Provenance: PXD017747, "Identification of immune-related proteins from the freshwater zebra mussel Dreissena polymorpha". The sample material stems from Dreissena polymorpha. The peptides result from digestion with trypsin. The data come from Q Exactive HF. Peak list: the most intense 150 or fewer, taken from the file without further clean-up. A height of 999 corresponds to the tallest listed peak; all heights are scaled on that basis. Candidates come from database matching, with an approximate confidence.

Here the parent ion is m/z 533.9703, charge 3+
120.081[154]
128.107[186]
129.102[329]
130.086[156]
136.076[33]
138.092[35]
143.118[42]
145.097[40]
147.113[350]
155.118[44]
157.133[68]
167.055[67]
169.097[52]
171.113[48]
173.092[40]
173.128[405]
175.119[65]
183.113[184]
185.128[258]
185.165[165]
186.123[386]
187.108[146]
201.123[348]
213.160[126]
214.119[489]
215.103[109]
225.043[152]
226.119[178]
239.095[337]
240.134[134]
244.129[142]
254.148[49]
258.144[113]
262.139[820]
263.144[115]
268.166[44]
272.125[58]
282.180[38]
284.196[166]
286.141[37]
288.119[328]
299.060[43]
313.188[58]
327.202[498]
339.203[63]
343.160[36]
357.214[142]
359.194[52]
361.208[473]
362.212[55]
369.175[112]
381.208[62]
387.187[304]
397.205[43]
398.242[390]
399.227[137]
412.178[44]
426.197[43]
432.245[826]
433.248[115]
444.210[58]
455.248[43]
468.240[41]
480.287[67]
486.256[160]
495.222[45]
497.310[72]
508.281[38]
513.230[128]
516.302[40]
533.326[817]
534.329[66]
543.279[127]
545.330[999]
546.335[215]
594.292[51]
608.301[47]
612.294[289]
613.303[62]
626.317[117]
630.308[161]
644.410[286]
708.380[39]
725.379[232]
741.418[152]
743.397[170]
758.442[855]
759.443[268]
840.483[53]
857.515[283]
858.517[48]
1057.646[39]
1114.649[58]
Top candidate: VTADVGSLVNVLAVDK 99%
Calculated mass: 1598.8879 Da | Intensity explained: 78% | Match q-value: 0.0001 | Source protein: Uncharacterized protein (DPMN_108715, A0A9D4K9F4) | Position in protein: 625-640 | Taxon: Dreissena polymorpha
Fragment matches: 129.102: y1-H2O; 130.086: y1-NH3; 143.118: int. AV-CO; 145.097: int. TA-CO; 147.113: y1; 157.133: int. LA-CO; 171.113: int. AV; 173.092: int. TA; 173.128: a2; 183.113: b2-H2O; 185.128: int. LA; 185.165: int. LV-CO; 186.123: int. VN-CO; 187.108: int. DV-CO; 201.123: b2; 213.160: int. LV; 214.119: int. VN; 215.103: int. DV; 240.134: int. GSL-H2O; 244.129: y2-H2O; 254.148: b3-H2O; 258.144: int. GSL; 262.139: y2; 263.144: y2+i; 272.125: int. DVG; 284.196: int. VLA; 286.141: int. ADV; 288.119: int. TAD; 313.188: int. VNV; 327.202: int. LVN; 343.160: int. ADVG; 357.214: int. VGSL; 359.194: a4; 361.208: y3; 362.212: y3+i; 369.175: b4-H2O; 387.187: b4; 398.242: int. NVLA; 399.227: int. LAVD; 432.245: y4; 433.248: y4+i; 468.240: b5-H2O; 486.256: b5; 543.279: b6; 545.330: y5; 546.335: y5+i; 612.294: b7-H2O; 613.303: b7-H2O+i; 630.308: b7; 725.379: b8-H2O; 741.418: y7-NH3; 743.397: b8; 758.442: y7; 759.443: y7+i; 840.483: y8-NH3; 857.515: y8; 858.517: y8+i; 1114.649: y11